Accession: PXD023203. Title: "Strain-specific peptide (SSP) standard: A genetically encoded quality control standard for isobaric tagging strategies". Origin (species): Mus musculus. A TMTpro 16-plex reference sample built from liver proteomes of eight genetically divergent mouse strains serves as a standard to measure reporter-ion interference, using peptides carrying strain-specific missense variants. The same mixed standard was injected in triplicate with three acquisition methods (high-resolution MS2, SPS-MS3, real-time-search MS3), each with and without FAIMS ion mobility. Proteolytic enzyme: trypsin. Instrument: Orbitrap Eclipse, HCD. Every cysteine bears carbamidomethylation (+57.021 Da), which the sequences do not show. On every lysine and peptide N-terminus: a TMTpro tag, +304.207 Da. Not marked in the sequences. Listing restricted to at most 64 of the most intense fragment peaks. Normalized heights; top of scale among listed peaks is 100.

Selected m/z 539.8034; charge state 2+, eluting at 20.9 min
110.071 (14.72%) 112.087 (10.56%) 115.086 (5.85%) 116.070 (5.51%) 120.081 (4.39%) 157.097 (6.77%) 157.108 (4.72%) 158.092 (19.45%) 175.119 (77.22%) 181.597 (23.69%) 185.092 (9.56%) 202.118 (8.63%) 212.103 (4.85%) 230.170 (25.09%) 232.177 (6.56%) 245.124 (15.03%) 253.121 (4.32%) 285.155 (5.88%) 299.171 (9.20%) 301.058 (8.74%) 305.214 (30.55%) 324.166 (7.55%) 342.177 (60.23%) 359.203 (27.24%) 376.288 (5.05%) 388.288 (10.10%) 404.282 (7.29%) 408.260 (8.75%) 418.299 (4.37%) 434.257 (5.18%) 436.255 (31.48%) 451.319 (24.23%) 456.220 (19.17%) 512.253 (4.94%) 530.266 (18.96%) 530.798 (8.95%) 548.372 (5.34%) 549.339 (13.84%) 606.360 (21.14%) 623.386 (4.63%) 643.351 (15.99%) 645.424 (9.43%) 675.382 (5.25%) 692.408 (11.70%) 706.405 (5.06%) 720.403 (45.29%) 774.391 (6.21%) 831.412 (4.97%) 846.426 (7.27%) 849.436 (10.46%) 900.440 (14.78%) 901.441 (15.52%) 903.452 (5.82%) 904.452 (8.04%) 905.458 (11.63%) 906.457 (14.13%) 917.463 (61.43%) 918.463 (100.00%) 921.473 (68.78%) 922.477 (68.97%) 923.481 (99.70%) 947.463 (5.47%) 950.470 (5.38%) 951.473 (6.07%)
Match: MLGNPSR (secure, 98%)
Mods: only the fixed ones; Mass error: -0.3 ppm; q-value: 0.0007; Organism: Mus musculus; Measured neutral mass: 1077.592 Da; Residues the ladder does not order: P5-S6
Ion assignments:
110.071 (14.72%) [unknown] 112.087 (10.56%) [immonium R-NH3] 115.086 (5.85%) [unknown] 116.070 (5.51%) [unknown] 120.081 (4.39%) [unknown] 157.097 (6.77%) [unknown] 157.108 (4.72%) [y(1)-H2O+] 158.092 (19.45%) [y(1)-NH3+] 175.119 (77.22%) [y(1)+] 181.597 (23.69%) [unknown] 185.092 (9.56%) [unknown] 202.118 (8.63%) [unknown] 212.103 (4.85%) [unknown] 230.170 (25.09%) [unknown] 232.177 (6.56%) [unknown] 245.124 (15.03%) [y(2)-NH3+] 253.121 (4.32%) [unknown] 285.155 (5.88%) [internal LGN] 299.171 (9.20%) [unknown] 301.058 (8.74%) [unknown] 305.214 (30.55%) [whole tag] 324.166 (7.55%) [unknown] 342.177 (60.23%) [y(3)-NH3+] 359.203 (27.24%) [y(3)+] 376.288 (5.05%) [unknown] 388.288 (10.10%) [unknown] 404.282 (7.29%) [unknown] 408.260 (8.75%) [a(1)+] 418.299 (4.37%) [unknown] 434.257 (5.18%) [unknown] 436.255 (31.48%) [b(1)+] 451.319 (24.23%) [unknown] 456.220 (19.17%) [y(4)-NH3+] 512.253 (4.94%) [y(5)-H2O+] 530.266 (18.96%) [y(5)+] 530.798 (8.95%) [precursor-H2O++] 548.372 (5.34%) [unknown] 549.339 (13.84%) [b(2)+] 606.360 (21.14%) [b(3)+] 623.386 (4.63%) [unknown] 643.351 (15.99%) [y(6)+] 645.424 (9.43%) [unknown] 675.382 (5.25%) [unknown] 692.408 (11.70%) [a(4)+] 706.405 (5.06%) [unknown] 720.403 (45.29%) [b(4)+] 774.391 (6.21%) [unknown] 831.412 (4.97%) [unknown] 846.426 (7.27%) [unknown] 849.436 (10.46%) [unknown] 900.440 (14.78%) [unknown] 901.441 (15.52%) [unknown] 903.452 (5.82%) [unknown] 904.452 (8.04%) [unknown] 905.458 (11.63%) [unknown] 906.457 (14.13%) [unknown] 917.463 (61.43%) [unknown] 918.463 (100.00%) [unknown] 921.473 (68.78%) [unknown] 922.477 (68.97%) [unknown] 923.481 (99.70%) [unknown] 947.463 (5.47%) [unknown] 950.470 (5.38%) [unknown] 951.473 (6.07%) [unknown]